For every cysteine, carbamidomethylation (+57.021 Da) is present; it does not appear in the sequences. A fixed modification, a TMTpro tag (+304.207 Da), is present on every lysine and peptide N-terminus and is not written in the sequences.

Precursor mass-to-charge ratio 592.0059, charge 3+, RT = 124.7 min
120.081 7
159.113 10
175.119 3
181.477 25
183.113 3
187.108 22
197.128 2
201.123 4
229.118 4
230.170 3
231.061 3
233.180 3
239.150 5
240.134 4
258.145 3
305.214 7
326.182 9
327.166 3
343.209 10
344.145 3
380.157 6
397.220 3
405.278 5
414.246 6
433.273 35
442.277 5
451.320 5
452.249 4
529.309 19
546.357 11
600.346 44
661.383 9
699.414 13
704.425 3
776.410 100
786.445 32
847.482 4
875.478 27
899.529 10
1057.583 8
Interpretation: QIDDVLSVASVRPA (99%)
Elemental formula: C71[13C]7H133N19[15N]2O25 | Intensity explained: 83% | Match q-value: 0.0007 | Protein's organism: Mus musculus | Neutral mass: 1772.996 Da | Stretches of unproven order: P13-A14
Fragment matches:
- 183.11: LS-18 internal
- 187.11: y2
- 201.12: LS internal
- 229.12: ID internal
- 231.06: DD internal
- 240.13: SVA-18 internal
- 258.15: SVA internal
- 305.21: cleaved tag
- 326.18: y3-17
- 343.21: y3
- 344.15: IDD internal
- 405.28: a1
- 414.25: ASVR internal
- 433.27: b1
- 442.28: y4
- 529.31: y5
- 546.36: b2
- 600.35: y6
- 661.38: b3
- 699.41: y7
- 776.41: b4
- 786.45: y8
- 847.48: a5
- 875.48: b5
- 899.53: y9
- 1057.58: b7-18

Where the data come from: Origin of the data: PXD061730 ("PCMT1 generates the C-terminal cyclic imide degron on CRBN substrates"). The study's record names Homo sapiens and Mus musculus. Protease used: trypsin. Fragmentation by HCD; spectra measured on Orbitrap Eclipse.